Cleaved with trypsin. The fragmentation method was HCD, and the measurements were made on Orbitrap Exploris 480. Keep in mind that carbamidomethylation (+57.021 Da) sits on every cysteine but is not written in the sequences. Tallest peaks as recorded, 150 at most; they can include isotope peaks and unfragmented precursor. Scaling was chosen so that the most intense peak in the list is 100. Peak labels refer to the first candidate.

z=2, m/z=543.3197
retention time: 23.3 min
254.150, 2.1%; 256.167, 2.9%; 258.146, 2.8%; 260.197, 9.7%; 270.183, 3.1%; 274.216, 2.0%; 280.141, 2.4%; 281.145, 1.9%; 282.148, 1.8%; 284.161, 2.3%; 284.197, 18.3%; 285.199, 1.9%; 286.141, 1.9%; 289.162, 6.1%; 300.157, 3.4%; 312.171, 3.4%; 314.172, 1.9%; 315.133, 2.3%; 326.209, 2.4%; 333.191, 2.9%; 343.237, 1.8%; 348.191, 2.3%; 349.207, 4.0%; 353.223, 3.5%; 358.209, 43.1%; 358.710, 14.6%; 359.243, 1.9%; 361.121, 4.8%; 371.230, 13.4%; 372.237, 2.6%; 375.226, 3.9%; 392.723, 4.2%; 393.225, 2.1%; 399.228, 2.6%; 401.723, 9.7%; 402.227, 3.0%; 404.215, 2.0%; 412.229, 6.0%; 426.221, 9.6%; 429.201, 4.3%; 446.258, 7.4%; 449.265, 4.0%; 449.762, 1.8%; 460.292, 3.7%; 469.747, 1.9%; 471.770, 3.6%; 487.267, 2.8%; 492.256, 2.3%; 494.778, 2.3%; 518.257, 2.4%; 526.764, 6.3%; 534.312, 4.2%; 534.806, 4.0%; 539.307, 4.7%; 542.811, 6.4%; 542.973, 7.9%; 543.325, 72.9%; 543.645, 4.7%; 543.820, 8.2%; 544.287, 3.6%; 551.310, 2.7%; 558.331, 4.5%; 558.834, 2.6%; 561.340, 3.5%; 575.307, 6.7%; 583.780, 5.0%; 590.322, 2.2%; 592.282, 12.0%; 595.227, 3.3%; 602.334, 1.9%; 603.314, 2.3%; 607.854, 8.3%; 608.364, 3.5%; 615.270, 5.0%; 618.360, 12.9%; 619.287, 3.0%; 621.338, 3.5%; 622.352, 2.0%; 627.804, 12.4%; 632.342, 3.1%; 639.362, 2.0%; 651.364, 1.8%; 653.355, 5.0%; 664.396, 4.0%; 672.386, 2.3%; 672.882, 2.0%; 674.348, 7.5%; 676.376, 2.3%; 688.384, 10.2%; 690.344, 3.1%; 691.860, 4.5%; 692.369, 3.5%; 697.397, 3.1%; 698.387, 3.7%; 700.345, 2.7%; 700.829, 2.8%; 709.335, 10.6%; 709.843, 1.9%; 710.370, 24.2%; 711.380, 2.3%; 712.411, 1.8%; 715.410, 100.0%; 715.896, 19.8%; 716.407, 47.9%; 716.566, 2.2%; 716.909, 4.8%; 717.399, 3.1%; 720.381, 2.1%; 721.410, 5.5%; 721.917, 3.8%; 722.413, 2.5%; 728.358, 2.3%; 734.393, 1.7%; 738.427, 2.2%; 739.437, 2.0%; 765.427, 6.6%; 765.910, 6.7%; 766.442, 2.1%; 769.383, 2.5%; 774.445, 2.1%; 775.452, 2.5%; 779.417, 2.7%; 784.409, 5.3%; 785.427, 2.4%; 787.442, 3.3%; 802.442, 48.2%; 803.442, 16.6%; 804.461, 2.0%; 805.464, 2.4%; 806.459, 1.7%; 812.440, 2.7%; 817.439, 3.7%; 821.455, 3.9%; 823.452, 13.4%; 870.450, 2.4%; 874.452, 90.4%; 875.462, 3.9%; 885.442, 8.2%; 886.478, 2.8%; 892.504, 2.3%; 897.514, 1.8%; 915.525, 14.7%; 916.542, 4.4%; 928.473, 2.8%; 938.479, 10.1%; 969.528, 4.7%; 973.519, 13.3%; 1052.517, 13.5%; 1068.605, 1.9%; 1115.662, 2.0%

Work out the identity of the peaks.
359.243 (y3 +LAR); 460.292 (y4 +T); 561.340 (y5 +T); 618.360 (y6 +G); 715.410 (y7 +P); 358.209 (y7++); 802.442 (y8 +S); 401.723 (y8++); 915.525 (y9 +L); 284.197 (b3 +GLL); 371.230 (b4 +S); 697.397 (y7-H2O); 698.387 (y7-NH3); 349.207 (y7-H2O++); 785.427 (y8-NH3); 392.723 (y8-H2O++); 897.514 (y9-H2O); 449.265 (y9-H2O++); 353.223 (b4-H2O); 534.312 (p-H2O++); 534.806 (p-NH3++); 285.199 (b3 M+1); 358.710 (y7++ M+1); 372.237 (b4 M+1); 393.225 (y8-H2O++ M+1); 402.227 (y8++ M+1); 716.407 (y7 M+1); 803.442 (y8 M+1)

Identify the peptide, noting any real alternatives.
1. GLLSPGTTLAR | very high
Probably co-isolated: LVGEIEADLK, charge 2, m/z 543.81; its peaks: 260.197 (y2); 270.183 (b3); 375.226 (y3); 446.258 (y4); 575.307 (y5); 688.384 (y6); 874.452 (y8); 973.519 (y9)